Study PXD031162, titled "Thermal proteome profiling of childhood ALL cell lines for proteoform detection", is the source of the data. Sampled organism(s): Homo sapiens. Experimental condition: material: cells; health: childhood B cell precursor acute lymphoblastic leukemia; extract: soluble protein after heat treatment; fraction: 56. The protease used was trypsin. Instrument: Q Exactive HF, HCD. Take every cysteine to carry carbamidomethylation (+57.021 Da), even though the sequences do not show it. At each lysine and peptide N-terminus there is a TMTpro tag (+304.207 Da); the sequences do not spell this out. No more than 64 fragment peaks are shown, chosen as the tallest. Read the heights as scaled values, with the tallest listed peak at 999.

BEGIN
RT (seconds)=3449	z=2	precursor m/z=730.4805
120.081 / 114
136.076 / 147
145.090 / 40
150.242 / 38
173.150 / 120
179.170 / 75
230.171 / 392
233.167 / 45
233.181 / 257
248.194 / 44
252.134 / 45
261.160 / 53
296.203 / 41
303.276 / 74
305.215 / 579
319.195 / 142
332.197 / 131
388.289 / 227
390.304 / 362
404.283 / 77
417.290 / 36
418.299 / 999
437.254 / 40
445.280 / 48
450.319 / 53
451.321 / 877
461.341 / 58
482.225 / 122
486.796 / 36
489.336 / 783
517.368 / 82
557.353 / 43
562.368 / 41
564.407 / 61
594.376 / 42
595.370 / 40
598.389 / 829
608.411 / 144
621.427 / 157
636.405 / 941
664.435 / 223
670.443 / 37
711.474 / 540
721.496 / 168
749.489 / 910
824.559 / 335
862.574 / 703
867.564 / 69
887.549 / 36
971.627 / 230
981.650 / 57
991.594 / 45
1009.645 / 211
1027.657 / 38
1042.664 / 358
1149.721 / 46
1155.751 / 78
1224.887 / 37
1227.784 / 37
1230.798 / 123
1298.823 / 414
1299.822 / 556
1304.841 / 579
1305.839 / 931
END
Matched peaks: {"451.321": "y1 +K", "598.389": "y2 +F", "711.474": "y3 +L", "824.559": "y4 +L", "971.627": "y5 +F", "1042.664": "y6 +A", "418.299": "b1 +L", "489.336": "b2 +A", "636.405": "b3 +F", "749.489": "b4 +L", "862.574": "b5 +L", "1009.645": "b6 +F", "390.304": "a1", "461.341": "a2", "608.411": "a3", "721.496": "a4", "981.650": "a6", "233.167": "int. FL-CO", "261.160": "int. FL", "332.197": "int. AFL", "445.280": "int. AFLL", "120.081": "immonium F", "305.215": "cleaved tag"}
Top candidate: LAFLLFK
P(correct): 0.99
Theoretical neutral mass: 1458.9460 Da
Precursor error: +0.3 ppm
Cleavages seen: 6 of 6
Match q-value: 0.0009
Protein: Large ribosomal subunit protein mL38 (MRPL38, Q96DV4)
Protein's organism: Homo sapiens
Observed mass: 1458.946 Da
Residues whose order the peaks leave open: none